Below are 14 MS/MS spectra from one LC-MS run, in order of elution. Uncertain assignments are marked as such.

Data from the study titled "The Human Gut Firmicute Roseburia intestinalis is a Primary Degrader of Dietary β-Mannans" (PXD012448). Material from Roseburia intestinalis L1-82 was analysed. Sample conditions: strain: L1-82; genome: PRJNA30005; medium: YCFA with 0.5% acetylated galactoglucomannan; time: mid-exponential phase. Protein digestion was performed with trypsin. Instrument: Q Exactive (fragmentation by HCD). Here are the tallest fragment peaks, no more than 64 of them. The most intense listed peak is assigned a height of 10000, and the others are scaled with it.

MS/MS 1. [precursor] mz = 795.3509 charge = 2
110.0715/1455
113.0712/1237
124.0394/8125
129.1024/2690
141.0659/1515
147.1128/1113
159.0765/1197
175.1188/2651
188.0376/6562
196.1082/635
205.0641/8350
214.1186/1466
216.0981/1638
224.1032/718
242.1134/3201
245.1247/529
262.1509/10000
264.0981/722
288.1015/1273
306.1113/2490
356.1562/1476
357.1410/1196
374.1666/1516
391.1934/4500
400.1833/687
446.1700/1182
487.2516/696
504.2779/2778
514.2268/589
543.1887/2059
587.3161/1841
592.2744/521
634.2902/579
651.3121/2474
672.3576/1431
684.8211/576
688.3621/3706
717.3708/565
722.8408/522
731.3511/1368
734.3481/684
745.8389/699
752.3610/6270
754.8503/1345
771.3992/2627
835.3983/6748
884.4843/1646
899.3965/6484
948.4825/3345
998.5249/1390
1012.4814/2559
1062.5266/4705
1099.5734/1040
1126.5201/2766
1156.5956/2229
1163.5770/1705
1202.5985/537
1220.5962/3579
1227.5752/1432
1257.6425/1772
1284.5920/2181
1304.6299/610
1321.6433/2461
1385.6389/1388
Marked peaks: {"b2-64": 141.07, "y1": 175.12, "b2": 205.06, "b3-64": 242.11, "y2-17": 245.12, "y2": 262.15, "b3-18": 288.10, "b3": 306.11, "y3-17": 374.17, "y3": 391.19, "b5-64": 400.18, "b5-18": 446.17, "y4-17": 487.25, "y4": 504.28, "b6-64": 514.23, "y11-17^2+": 634.29, "y7": 899.40, "y8": 1012.48, "y9": 1126.52, "y10": 1227.58, "y11": 1284.59, "y12": 1385.64}
Assignment: GM[Oxidation]TGTNLM[Dioxidation]TMLESR, probability 0.65; or GM[Oxidation]TGTNLMTM[Dioxidation]LESR, probability 0.25
Positional isomers that this scan does not fully resolve.

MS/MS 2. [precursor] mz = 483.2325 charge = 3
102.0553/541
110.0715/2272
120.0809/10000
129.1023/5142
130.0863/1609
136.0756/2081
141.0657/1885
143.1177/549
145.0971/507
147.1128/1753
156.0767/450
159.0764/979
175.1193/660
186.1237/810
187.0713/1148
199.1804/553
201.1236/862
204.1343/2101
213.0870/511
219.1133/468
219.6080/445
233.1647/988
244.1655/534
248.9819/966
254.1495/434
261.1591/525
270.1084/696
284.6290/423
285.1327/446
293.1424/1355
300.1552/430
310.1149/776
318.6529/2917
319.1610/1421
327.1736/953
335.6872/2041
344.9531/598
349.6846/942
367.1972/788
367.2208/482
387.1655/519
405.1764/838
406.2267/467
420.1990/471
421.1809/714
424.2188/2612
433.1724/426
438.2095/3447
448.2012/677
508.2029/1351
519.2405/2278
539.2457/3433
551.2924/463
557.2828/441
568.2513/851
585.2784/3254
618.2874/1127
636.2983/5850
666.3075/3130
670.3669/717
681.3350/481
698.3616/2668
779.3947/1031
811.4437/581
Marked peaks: {"imm(F)": 120.08, "y1-18": 129.10, "y1-17": 130.09, "y1": 147.11, "y2-18": 186.12, "y2": 204.13, "y3": 319.16, "b4": 519.24, "b5": 666.31, "b6": 779.39}
Assignment: QM[Oxidation]SRFIDFSDGK isolated at M+1, probability 0.99
Modifications: oxidation on M2

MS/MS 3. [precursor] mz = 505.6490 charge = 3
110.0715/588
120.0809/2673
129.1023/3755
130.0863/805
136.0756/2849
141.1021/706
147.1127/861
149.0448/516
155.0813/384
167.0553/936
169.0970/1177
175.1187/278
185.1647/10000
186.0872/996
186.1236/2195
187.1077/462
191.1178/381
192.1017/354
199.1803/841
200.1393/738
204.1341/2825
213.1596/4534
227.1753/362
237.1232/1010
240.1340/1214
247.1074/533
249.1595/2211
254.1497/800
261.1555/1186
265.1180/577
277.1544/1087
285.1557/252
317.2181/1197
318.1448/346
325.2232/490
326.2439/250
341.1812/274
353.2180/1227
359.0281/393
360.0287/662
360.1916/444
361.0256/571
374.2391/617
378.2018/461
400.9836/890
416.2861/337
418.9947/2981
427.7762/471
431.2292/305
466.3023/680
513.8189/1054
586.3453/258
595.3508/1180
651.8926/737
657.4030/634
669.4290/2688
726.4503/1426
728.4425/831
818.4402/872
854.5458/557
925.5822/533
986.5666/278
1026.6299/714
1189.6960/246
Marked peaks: {"y1-18": 129.10, "y1-17": 130.09, "imm(Y)": 136.08, "y1": 147.11, "PG internal": 155.08, "a2": 185.16, "y2-18": 186.12, "y2-17": 187.11, "II-28 internal": 199.18, "y2": 204.13, "b2": 213.16, "II internal": 227.18, "YT-28 internal": 237.12, "YT-18 internal": 247.11, "IY-28 internal": 249.16, "PGV internal": 254.15, "YT internal": 265.12, "IY internal": 277.15, "y3": 317.22, "b3": 326.24, "PGVV internal": 353.22, "IYT-18 internal": 360.19, "IYT internal": 378.20, "y4": 416.29, "y8^2+": 427.78, "PGVVI internal": 466.30, "y10^2+": 513.82, "y11-18^2+": 586.35, "y11^2+": 595.35, "y12^2+": 651.89, "y7": 669.43, "y8": 854.55, "y9": 925.58, "y10": 1026.63, "y11": 1189.70}
Assignment: VIIYTAK[Carbamidomethyl]PGVVIGK, probability 0.70

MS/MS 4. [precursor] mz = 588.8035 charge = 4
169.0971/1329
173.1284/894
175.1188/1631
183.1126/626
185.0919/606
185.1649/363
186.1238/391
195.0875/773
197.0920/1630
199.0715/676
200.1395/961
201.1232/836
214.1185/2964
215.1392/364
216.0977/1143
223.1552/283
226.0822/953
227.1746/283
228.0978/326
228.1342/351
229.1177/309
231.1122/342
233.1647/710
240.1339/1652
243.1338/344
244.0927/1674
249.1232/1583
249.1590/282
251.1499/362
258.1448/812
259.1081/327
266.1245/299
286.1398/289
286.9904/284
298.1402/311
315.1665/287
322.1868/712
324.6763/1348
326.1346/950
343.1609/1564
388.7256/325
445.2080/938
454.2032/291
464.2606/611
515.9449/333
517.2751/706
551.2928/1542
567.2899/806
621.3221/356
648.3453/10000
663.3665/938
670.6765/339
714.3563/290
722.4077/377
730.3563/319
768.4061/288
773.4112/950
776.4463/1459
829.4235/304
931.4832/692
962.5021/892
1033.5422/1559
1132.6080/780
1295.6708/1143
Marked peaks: {"y1": 175.12, "PS internal": 185.09, "a2": 186.12, "b2-17": 197.09, "b2": 214.12, "NE-28 internal": 216.10, "HL-28 internal": 223.16, "NE-18 internal": 226.08, "VAG internal": 228.13, "EK-18 internal": 240.13, "NE internal": 244.09, "HL internal": 251.15, "EK internal": 258.14, "a3": 315.17, "AHL internal": 322.19, "y6^2+": 324.68, "b3-17": 326.13, "b3": 343.16, "y7^2+": 388.73, "y4": 464.26, "y14^3+": 515.94, "y10^2+": 517.28, "y5": 551.29, "y18^3+": 621.32, "y6": 648.35, "y14^2+": 773.41, "y7": 776.45, "y18^2+": 931.48, "y9": 962.50, "y10": 1033.54, "y11": 1132.61, "y12": 1295.67}
Assignment: VNEFGSTAHLYVAGEKPSFAAR isolated at M+1, probability 0.99
Modifications: none

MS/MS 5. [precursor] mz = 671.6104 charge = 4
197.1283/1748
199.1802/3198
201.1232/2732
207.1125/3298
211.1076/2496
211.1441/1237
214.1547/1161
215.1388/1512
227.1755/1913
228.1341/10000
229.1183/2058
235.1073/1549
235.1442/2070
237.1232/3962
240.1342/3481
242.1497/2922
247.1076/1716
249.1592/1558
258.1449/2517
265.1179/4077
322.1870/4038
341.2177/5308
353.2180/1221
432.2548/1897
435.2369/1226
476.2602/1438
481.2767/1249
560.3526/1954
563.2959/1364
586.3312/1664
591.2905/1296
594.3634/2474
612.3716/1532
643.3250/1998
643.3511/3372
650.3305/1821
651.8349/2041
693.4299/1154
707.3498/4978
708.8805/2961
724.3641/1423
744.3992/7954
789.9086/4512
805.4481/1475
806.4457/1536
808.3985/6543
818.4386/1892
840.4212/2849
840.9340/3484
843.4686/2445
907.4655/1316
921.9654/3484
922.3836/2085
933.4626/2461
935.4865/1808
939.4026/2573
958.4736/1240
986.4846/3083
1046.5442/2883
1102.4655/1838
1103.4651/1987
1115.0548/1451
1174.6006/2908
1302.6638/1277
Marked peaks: {"b2-17": 211.11, "b2": 228.13, "y2-18": 258.14, "b3": 341.22, "y3": 432.25, "y4": 560.35, "b6-18": 594.36, "b6": 612.37, "y10-17^2+": 643.33, "y10^2+": 651.83, "b7-18": 693.43, "y12^2+": 789.91, "y6": 818.44, "y14^2+": 921.97, "y7": 933.46, "y15^2+": 986.48, "y8": 1046.54, "y18^2+": 1115.05, "y9": 1174.60, "y10": 1302.66}
Assignment: VQIIGTVEYTYLQQLDEEKREK isolated at M+1, probability 0.99
Modifications: none

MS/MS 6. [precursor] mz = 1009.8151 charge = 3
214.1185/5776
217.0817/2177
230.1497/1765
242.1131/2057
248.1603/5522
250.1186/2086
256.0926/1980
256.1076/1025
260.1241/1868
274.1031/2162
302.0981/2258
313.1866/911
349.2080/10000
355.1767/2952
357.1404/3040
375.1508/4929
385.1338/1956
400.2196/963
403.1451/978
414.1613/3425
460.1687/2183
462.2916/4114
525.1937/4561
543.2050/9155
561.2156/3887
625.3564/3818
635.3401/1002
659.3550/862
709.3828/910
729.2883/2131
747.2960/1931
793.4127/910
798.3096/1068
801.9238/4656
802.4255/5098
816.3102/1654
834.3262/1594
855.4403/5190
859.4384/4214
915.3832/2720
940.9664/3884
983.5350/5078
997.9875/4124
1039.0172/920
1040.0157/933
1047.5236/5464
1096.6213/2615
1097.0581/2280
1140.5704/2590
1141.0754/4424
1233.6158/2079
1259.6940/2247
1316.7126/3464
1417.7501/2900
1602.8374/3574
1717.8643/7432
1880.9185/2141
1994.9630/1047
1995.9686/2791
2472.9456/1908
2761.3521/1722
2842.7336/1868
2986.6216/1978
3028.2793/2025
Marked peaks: {"VN internal": 214.12, "TD internal": 217.08, "y2-18": 230.15, "b3-18": 242.11, "y2": 248.16, "GTD-18 internal": 256.09, "b3": 260.12, "GTD internal": 274.10, "DGE internal": 302.10, "VVN internal": 313.19, "y3": 349.21, "b4-18": 357.14, "b4": 375.15, "SVVN internal": 400.22, "TDGE internal": 403.15, "b5-18": 414.16, "y4": 462.29, "b6-18": 543.21, "b6": 561.22, "y5": 625.36, "y12^2+": 709.38, "b7-18": 729.29, "b7": 747.30, "y14-17^2+": 793.41, "y14^2+": 801.92, "y14^2+ isotope": 802.43, "b8-18": 816.31, "b8": 834.33, "y7": 855.44, "y15^2+": 859.44, "b9-18": 915.38, "y16^2+": 940.97, "y8": 983.54, "y17^2+": 997.99, "y18-17^2+": 1039.02, "y18^2+": 1047.52, "y9": 1096.62, "y19^2+": 1097.06, "y20^2+": 1140.57, "y20^2+ isotope": 1141.08, "y21^2+": 1233.62, "y10": 1259.69, "y11": 1316.71, "y12": 1417.75, "y14": 1602.84, "y15": 1717.86, "y16": 1880.92, "y17": 1994.96, "y17 isotope": 1995.97}
Assignment: TGTDGEWSVVNYN[Deamidated]GQTGYIKTEYLTTK isolated at M+1, probability 0.90
Modifications: deamidation on N13

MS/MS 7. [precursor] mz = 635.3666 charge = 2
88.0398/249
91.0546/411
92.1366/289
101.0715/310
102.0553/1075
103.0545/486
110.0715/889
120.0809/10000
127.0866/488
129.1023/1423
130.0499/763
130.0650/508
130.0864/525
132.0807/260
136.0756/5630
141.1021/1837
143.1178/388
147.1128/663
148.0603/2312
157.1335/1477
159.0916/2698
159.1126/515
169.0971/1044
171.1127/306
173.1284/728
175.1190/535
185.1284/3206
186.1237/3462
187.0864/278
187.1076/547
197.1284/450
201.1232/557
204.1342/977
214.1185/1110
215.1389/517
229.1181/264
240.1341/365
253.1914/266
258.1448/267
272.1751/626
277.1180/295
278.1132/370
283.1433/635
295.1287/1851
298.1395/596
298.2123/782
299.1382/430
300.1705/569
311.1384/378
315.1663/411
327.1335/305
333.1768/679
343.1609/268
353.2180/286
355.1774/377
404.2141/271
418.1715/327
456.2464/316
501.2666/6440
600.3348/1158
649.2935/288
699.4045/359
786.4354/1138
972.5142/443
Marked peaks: {"y1-18": 129.10, "y1-17": 130.09, "y1": 147.11, "a2": 157.13, "imm(W)": 159.09, "b2": 185.13, "b3": 298.21, "y2-18": 315.17, "y2": 333.18, "y3": 404.21, "y4": 501.27, "y5": 600.33, "y6": 699.40, "y7": 786.44, "y8": 972.51}
Assignment: LALWSVVPAE[Carbamidomethyl]K, probability 0.40; or LALWSVVPAEK[Carbamidomethyl], probability 0.35
Positional isomers that this scan does not fully resolve.

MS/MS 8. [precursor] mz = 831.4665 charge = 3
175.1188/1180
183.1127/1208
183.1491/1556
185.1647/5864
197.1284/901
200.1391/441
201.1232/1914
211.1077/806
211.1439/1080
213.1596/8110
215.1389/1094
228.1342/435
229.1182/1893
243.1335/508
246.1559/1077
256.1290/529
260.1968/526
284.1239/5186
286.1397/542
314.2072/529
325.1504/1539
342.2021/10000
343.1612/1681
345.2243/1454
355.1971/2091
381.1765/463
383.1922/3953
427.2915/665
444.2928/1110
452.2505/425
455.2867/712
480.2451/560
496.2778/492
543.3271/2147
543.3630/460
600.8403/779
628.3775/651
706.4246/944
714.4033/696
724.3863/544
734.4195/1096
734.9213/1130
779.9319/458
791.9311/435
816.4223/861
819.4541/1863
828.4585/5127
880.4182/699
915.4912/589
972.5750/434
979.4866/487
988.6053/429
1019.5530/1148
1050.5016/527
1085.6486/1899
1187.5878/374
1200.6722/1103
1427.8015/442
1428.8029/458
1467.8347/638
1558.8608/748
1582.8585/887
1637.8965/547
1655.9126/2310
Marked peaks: none made
Assignment: no reliable match

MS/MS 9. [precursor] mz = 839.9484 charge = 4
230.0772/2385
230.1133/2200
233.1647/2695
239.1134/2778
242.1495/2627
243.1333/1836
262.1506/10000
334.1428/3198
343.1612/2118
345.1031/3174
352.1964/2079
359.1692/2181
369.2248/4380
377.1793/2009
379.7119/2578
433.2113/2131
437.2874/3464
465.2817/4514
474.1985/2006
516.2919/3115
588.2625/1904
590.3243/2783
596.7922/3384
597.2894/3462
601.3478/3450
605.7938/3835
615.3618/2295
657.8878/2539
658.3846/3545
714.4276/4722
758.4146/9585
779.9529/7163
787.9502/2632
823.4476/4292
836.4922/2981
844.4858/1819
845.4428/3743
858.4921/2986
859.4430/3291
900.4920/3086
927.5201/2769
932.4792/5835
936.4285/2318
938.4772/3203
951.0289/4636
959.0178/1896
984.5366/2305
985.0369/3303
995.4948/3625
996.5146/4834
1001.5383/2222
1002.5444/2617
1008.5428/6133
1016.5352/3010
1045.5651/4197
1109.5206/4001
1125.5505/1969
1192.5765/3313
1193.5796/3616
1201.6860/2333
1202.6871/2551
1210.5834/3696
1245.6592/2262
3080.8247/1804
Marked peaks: {"b7": 758.41, "y7": 823.45, "y8": 938.48, "y18^2+": 996.51}
Assignment: TNTILQSAFFKLANVMPIEEAVDFMKQAAK isolated at M+1, probability 0.55

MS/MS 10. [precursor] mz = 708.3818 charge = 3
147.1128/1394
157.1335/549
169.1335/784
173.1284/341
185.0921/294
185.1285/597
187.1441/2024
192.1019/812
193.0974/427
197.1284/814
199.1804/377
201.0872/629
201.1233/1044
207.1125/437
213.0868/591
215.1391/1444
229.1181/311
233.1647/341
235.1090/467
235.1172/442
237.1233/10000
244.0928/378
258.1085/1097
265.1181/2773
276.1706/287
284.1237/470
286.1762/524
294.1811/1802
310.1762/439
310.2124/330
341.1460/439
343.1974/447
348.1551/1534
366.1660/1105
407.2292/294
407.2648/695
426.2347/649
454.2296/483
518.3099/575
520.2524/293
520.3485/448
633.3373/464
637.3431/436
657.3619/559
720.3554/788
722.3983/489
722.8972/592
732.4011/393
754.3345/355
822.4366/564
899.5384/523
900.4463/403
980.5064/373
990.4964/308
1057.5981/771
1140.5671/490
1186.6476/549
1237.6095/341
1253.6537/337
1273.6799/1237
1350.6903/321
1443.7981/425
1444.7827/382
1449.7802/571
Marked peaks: {"y1": 147.11, "LA-28 internal": 157.13, "LS-28 internal": 173.13, "LA internal": 185.13, "TL-28 internal": 187.14, "TL-18 internal": 197.13, "AE internal": 201.09, "LS internal": 201.12, "TL internal": 215.14, "a2": 237.12, "AEG internal": 258.11, "b2": 265.12, "y2-18": 276.17, "TLA internal": 286.18, "y2": 294.18, "b3-18": 348.16, "b3": 366.17, "y3": 407.26, "y4": 520.35, "y11^2+": 637.34, "y13^2+": 722.40, "y13^2+ isotope": 722.90, "y15^2+": 822.44, "y7": 899.54, "y9": 1057.60, "y10": 1186.65, "y11": 1273.68}
Assignment: TYTLAEGLSEGTHELLLFK isolated at M+1, probability 0.99
Modifications: none

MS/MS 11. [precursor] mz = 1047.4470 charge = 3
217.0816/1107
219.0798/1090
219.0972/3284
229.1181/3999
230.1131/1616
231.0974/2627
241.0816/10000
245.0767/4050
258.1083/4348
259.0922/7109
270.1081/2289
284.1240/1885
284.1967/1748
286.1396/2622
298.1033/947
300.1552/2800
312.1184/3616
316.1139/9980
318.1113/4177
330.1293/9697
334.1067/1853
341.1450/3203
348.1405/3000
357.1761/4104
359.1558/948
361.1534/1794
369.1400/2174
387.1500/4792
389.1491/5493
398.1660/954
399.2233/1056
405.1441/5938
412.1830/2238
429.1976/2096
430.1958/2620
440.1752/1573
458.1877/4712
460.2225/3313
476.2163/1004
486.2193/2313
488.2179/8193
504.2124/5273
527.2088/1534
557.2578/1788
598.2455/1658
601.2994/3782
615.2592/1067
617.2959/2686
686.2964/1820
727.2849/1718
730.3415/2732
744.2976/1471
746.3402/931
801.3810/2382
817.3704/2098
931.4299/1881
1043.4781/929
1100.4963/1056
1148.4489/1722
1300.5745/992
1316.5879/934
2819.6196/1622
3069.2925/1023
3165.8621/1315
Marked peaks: {"y2": 219.10, "SAA internal": 230.11, "ADA internal": 258.11, "AVI internal": 284.20, "DAV internal": 286.14, "ADE-18 internal": 298.10, "EAV internal": 300.16, "ADE internal": 316.11, "b3": 318.11, "y3-18": 330.13, "y3": 348.14, "ADAV internal": 357.18, "AESA internal": 359.16, "a4": 361.15, "AADE internal": 387.15, "b4": 389.15, "DAVI internal": 399.22, "GAEM[Oxidation] internal": 405.14, "y4-18": 429.20, "a5": 460.22, "b5": 488.22, "b6": 601.30, "b7": 730.34, "y7-18": 744.30, "b8": 801.38, "b10": 1043.48, "b11": 1100.50, "b13": 1300.57}
Assignment: MADAVIEANQGAEM[Oxidation]TAEEAESAAADEAVEEA isolated at M+1, probability 0.90
Modifications: oxidation on M14

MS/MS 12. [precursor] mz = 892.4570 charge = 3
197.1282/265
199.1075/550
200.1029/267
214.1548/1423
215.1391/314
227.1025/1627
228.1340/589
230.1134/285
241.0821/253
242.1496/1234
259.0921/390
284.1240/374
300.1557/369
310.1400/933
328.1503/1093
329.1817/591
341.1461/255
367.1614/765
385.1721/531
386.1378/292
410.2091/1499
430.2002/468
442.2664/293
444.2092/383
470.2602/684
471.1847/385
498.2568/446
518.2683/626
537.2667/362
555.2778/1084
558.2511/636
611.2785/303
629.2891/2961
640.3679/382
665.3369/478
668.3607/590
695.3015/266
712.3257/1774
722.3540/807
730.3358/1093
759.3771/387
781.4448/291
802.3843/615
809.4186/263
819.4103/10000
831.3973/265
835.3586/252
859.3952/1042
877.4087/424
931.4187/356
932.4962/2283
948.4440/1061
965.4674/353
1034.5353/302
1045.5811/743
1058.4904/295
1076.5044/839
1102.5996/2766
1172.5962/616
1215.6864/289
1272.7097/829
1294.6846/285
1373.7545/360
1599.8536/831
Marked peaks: {"PE-28 internal": 199.11, "AQ internal": 200.10, "a2": 214.15, "PE internal": 227.10, "GLG internal": 228.13, "TQ internal": 230.11, "b2": 242.15, "PET-18 internal": 310.14, "PET internal": 328.15, "b3": 329.18, "PETG internal": 385.17, "y8^2+": 410.21, "b4": 444.21, "PETGL internal": 498.26, "y5": 518.27, "PETGLG internal": 555.28, "b5": 558.25, "b6-18": 611.28, "b6": 629.29, "y6": 665.34, "b7-18": 712.33, "y7": 722.35, "b7": 730.34, "y8-17": 802.38, "y8": 819.41, "b8-18": 859.40, "b8": 877.41, "b9-17": 931.42, "y9": 932.50, "b9": 948.44, "y10": 1045.58, "b10-18": 1058.49, "b10": 1076.50, "y11": 1102.60, "y12": 1215.69, "y13": 1272.71, "y14": 1373.75, "y16": 1599.85}
Assignment: [Carbamidomethyl]-IASDNATFAQPETGLGIIPGFGGTQR, probability 0.70

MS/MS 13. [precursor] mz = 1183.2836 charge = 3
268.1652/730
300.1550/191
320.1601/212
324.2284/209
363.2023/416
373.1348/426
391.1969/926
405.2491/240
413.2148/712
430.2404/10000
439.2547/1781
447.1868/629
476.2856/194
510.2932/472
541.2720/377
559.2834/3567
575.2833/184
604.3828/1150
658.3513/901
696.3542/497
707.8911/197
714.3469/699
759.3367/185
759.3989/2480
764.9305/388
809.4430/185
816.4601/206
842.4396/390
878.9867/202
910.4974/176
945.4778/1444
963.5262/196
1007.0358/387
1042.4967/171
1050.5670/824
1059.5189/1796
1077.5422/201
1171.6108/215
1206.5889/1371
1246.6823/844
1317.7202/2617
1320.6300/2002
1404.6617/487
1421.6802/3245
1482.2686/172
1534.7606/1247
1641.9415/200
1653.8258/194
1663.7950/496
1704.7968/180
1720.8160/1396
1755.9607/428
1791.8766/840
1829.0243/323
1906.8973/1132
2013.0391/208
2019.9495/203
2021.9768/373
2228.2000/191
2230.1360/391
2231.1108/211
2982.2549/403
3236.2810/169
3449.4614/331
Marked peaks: {"PVA internal": 268.17, "LDA internal": 300.16, "PLL internal": 324.23, "KYA internal": 363.20, "DAGE internal": 373.13, "b3": 405.25, "y4-17": 413.21, "y4": 430.24, "PLLD internal": 439.25, "PDFS internal": 447.19, "b4": 476.29, "PLLDA internal": 510.29, "y5-18": 541.27, "y5": 559.28, "b5": 604.38, "y6": 658.35, "b13^2+": 707.89, "y7": 759.40, "b7": 816.46, "y8": 945.48, "b8": 963.53, "b19^2+": 1007.04, "y9-17": 1042.50, "b9": 1050.57, "y9": 1059.52, "y10": 1206.59, "b11": 1246.68, "b12": 1317.72, "y11": 1320.63, "y12-17": 1404.66, "y12": 1421.68, "y13": 1534.76, "y14": 1663.80, "y15": 1720.82, "b16": 1755.96, "y16": 1791.88, "y17": 1906.90}
Assignment: IKYAKPDFSPVAPLLDAGELTNFNWTVEPGTR isolated at M+1, probability 0.99
Modifications: none

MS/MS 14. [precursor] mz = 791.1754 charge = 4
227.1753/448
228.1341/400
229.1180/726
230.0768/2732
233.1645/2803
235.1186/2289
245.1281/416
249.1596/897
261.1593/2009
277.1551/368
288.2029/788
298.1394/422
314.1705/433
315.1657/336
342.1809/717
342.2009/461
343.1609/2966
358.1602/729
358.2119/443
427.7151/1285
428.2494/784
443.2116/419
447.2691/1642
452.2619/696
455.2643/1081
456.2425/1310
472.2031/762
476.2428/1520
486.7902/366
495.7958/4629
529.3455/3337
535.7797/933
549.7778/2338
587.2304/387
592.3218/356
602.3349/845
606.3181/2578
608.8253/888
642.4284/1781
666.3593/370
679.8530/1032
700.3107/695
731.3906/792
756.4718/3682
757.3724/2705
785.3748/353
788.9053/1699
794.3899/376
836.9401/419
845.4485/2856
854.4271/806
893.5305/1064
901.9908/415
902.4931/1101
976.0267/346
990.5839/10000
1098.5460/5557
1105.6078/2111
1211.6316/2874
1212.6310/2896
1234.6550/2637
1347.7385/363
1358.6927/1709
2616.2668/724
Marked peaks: {"IL internal": 227.18, "NI internal": 228.13, "LD internal": 229.12, "DN internal": 230.08, "FL-28 internal": 233.16, "PH internal": 235.12, "PF internal": 245.13, "FL internal": 261.16, "b5-18^2+": 277.16, "y2": 288.20, "b3": 314.17, "EKG internal": 315.17, "PPF internal": 342.18, "ILD internal": 342.20, "LDN internal": 343.16, "IED internal": 358.16, "PFL internal": 358.21, "b8^2+": 427.72, "b4": 443.21, "y8^2+": 447.27, "PPFL internal": 455.26, "ILDN internal": 456.24, "DNIE internal": 472.20, "b9^2+": 476.24, "y9^2+": 495.80, "y5": 529.35, "b10^2+": 549.78, "PPFLF internal": 602.33, "b11^2+": 606.32, "y11-18^2+": 608.83, "y6": 642.43, "b12^2+": 679.85, "y13^2+": 731.39, "y7": 756.47, "b7": 757.37, "y14^2+": 788.91, "y15-17^2+": 836.94, "y15^2+": 845.45, "b8": 854.43, "y8": 893.53, "y16^2+": 901.99, "y16^2+ isotope": 902.49, "y9": 990.58, "b10": 1098.55, "y10": 1105.61, "b11": 1211.63, "b11 isotope": 1212.63, "y11": 1234.66, "y12": 1347.74, "b12": 1358.69}
Assignment: LAEEKGEPPFLFILDNIEDPHNLGAIIR isolated at M+1, probability 0.99
Modifications: none